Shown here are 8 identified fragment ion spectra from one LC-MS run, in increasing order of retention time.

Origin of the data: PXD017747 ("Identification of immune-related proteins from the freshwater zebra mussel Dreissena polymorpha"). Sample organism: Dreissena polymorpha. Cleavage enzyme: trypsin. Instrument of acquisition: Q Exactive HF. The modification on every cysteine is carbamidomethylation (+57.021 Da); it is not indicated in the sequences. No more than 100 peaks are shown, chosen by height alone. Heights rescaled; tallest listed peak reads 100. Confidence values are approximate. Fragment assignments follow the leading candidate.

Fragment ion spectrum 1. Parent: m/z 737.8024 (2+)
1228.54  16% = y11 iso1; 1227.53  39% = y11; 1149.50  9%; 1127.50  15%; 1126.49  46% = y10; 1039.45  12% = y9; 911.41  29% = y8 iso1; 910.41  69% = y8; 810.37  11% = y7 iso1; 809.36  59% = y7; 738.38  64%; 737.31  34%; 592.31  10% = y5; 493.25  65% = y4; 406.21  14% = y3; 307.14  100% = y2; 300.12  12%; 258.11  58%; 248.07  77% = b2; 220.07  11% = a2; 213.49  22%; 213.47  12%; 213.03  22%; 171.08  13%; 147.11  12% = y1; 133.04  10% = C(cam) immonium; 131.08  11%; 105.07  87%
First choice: SCTSETGCVSVCK 0.99
Protein match: Uncharacterized protein (DPMN_031324, A0A9D4RH80); Order not fixed by the main ion series: S1-C2, G7-C8

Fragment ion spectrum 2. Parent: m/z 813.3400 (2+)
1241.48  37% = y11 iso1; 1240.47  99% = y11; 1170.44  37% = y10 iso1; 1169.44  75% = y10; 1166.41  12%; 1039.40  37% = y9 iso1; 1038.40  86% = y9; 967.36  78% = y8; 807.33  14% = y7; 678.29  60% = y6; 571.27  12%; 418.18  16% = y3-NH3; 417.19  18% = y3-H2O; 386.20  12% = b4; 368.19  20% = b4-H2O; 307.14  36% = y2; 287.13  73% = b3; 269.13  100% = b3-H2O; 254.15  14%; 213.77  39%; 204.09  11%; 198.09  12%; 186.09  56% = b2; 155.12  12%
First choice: ANTVAMACEGGEQCK 0.99
Protein match: NTR domain-containing protein (DPMN_186243, A0A9D4I807); Order not fixed by the main ion series: A1-N2, G10-Q13, C14-K15

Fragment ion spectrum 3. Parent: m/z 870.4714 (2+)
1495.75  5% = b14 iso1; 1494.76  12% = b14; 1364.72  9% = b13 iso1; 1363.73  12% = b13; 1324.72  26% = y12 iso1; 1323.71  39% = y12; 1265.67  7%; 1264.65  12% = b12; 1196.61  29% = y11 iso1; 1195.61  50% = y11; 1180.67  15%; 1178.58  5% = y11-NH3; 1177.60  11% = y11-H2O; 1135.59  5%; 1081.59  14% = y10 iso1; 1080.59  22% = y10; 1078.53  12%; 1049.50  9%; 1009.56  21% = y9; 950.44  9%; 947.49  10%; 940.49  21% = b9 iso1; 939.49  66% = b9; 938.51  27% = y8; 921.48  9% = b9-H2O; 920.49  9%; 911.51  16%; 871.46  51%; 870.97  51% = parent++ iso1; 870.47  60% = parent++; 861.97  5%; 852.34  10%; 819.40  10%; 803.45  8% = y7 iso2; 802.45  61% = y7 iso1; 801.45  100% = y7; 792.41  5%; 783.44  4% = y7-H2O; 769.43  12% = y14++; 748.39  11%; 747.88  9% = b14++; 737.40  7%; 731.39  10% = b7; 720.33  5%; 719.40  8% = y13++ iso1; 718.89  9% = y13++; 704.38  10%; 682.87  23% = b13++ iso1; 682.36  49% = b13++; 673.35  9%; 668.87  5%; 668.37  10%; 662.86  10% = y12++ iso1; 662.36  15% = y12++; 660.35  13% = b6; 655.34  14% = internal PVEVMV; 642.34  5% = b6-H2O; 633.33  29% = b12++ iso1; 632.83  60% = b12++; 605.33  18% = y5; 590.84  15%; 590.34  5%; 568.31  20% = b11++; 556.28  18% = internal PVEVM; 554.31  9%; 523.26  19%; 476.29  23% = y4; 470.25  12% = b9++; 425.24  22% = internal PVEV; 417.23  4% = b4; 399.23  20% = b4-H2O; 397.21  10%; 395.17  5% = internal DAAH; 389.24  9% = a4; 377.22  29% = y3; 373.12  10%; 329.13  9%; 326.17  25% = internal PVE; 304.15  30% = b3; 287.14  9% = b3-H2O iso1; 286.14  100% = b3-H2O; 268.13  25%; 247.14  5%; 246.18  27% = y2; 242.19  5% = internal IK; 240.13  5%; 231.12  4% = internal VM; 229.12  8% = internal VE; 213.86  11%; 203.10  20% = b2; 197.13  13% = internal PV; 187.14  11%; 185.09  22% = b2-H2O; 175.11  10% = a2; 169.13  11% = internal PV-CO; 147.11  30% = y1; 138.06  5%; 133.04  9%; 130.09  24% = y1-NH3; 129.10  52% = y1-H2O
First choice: TTTIKDAAHPVEVMVK 0.99
Protein match: Uncharacterized protein (DPMN_187043, A0A9D4I746); Order not fixed by the main ion series: P10-V11

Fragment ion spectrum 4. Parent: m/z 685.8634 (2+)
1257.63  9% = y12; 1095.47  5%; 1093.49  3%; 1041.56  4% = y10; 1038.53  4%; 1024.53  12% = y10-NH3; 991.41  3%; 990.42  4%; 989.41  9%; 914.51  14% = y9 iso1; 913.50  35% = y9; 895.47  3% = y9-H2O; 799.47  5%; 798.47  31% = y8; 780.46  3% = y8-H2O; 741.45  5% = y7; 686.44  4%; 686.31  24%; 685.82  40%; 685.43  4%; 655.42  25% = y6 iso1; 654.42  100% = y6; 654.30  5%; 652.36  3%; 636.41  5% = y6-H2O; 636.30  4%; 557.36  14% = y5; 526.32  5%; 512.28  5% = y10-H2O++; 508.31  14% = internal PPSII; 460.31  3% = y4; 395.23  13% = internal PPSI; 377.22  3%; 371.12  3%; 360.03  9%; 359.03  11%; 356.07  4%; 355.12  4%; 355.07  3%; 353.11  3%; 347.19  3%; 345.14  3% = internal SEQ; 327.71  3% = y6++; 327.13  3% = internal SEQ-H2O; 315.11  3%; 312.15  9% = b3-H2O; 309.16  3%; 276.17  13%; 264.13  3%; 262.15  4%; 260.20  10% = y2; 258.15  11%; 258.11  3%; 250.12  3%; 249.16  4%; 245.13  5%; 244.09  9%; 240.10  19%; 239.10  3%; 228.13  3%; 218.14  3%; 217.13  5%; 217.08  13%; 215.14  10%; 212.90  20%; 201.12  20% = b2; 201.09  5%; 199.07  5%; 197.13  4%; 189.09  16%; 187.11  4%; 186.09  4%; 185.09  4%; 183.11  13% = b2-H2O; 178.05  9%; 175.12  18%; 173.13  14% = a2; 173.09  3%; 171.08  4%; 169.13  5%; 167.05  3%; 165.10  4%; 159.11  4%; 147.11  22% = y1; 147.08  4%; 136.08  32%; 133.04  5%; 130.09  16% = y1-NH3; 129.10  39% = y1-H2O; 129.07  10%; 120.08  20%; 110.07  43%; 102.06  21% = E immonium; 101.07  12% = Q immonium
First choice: ISEQDGSPPSIIK 0.99
Protein match: CD109 antigen (DPMN_116580, A0A9D4QU28); Order not fixed by the main ion series: S10-I11

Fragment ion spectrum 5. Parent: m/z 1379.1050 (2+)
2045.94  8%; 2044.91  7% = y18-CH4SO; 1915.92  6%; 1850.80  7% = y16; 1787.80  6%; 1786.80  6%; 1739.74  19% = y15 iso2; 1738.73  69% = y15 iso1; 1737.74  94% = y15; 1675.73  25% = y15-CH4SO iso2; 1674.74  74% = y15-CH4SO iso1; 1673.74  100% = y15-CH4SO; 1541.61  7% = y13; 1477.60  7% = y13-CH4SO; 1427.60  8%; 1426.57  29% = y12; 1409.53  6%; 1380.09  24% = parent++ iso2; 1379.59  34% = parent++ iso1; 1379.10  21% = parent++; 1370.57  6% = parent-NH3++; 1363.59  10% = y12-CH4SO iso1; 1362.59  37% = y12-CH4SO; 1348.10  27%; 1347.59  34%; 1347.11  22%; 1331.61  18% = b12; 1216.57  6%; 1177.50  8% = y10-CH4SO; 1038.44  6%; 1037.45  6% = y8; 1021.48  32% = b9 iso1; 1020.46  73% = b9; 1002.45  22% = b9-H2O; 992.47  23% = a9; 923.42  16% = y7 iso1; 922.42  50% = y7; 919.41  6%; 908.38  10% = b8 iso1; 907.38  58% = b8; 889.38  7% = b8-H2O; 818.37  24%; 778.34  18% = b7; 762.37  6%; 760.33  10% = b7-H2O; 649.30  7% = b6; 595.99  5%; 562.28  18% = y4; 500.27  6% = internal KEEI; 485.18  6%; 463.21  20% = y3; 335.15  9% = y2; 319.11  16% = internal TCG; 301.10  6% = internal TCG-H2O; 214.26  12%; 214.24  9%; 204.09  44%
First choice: TTCGTKEEIPVDNAGM[+15.9949]DCSIVQCR 0.90
Protein match: Uncharacterized protein (DPMN_108189, A0A9D4QKP6); Order not fixed by the main ion series: T1-K6, P10-V11, N13-M16, C18-I20, C23-R24

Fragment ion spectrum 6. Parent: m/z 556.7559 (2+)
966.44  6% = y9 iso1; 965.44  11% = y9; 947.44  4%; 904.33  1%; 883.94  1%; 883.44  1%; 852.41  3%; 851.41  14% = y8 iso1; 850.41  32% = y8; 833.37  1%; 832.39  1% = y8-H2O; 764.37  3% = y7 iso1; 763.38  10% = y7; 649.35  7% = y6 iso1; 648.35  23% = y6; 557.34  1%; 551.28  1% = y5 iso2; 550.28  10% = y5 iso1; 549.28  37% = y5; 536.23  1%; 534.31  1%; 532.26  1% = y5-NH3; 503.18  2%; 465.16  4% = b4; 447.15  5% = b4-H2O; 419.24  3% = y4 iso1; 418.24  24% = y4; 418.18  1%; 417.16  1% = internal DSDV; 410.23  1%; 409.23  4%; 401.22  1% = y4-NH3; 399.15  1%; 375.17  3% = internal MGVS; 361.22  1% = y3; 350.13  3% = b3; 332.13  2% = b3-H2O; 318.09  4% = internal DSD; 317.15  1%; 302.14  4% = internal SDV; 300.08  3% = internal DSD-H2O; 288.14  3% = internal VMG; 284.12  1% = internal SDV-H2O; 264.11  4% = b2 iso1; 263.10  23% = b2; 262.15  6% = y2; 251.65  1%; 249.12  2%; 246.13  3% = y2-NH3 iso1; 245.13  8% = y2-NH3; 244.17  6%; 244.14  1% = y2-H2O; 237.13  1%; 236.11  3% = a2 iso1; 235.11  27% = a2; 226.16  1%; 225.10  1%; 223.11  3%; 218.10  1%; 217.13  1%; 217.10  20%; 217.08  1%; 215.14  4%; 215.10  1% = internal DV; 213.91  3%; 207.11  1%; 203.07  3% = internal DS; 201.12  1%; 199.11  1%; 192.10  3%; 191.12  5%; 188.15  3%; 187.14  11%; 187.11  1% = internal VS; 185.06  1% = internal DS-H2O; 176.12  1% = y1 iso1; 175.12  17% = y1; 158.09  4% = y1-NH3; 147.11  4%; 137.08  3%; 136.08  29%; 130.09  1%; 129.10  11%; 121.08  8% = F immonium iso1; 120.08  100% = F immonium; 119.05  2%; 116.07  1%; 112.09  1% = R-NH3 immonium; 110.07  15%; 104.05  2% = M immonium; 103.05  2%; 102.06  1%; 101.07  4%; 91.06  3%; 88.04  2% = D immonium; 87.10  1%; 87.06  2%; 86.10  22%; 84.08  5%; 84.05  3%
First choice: FDSDVMGVSR 0.99
Protein match: Uncharacterized protein (DPMN_105037, A0A9D4HGB3); Order not fixed by the main ion series: none

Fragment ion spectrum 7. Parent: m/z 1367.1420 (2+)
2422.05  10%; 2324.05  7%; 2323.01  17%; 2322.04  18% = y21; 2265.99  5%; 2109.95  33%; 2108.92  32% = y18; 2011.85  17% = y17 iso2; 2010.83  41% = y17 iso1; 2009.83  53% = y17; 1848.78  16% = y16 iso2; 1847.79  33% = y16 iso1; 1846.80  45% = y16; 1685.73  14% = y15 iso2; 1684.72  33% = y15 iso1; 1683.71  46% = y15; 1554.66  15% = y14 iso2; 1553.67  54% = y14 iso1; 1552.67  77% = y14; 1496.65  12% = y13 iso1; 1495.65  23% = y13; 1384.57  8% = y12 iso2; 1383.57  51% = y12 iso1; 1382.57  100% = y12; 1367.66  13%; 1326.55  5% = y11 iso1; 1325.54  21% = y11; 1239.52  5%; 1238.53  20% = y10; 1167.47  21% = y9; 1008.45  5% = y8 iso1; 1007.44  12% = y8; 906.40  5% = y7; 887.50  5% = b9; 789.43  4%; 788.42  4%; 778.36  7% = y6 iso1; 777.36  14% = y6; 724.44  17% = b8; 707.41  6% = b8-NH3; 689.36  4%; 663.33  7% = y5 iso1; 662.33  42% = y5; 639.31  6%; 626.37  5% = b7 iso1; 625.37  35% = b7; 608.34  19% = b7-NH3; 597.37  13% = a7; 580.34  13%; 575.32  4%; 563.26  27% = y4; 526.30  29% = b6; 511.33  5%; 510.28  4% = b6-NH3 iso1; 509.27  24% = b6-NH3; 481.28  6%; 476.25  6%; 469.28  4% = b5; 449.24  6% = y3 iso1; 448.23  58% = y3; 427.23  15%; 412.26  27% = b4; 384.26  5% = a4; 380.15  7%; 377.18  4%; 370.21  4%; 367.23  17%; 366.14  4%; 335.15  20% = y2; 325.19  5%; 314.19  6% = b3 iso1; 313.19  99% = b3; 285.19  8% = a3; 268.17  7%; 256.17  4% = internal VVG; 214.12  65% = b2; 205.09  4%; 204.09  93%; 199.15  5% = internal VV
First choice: NVVVGGVVYYMGIGSACTEDVDICR 0.99
Protein match: Apple domain-containing protein (DPMN_062230, A0A9D4C9F4); Order not fixed by the main ion series: N1-V2, C24-R25

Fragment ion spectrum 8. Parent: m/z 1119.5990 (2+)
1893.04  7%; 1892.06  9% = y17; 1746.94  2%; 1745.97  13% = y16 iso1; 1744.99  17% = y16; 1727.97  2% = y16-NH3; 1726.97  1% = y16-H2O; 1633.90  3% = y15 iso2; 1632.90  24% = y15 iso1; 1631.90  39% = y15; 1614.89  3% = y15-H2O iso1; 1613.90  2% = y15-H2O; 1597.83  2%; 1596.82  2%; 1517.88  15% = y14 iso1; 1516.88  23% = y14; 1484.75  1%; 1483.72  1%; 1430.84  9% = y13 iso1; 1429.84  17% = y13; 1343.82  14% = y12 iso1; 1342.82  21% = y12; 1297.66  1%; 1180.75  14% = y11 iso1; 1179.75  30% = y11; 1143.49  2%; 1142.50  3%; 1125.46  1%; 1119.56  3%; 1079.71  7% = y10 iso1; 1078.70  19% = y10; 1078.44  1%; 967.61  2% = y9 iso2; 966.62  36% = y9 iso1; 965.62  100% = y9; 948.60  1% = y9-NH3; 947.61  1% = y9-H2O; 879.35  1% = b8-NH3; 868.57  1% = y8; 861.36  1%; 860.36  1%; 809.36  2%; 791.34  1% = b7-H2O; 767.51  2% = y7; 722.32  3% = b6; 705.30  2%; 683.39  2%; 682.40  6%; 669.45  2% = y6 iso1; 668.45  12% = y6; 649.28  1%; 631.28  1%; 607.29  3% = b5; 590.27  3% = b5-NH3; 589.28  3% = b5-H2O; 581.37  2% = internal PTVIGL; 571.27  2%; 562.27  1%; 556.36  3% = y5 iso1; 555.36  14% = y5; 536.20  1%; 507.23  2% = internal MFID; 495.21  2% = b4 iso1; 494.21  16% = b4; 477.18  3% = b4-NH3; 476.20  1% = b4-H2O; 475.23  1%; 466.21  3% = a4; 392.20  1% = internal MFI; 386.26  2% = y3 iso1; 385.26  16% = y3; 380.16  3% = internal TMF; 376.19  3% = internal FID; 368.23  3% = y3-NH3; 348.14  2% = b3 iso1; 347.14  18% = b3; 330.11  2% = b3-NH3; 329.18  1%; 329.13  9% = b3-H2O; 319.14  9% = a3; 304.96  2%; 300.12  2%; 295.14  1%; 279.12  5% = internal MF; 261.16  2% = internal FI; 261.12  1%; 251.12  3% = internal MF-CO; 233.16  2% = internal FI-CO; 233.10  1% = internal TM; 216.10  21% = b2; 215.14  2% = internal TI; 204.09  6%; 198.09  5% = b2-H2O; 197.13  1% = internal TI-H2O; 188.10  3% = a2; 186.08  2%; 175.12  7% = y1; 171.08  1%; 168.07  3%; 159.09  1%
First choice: NTMFIDSSYTIPTVIGLPLR 0.99
Protein match: Vitellinogen open beta-sheet domain-containing protein (DPMN_105046, A0A9D4HE49); Order not fixed by the main ion series: N1-T2, G16-L17, P18-L19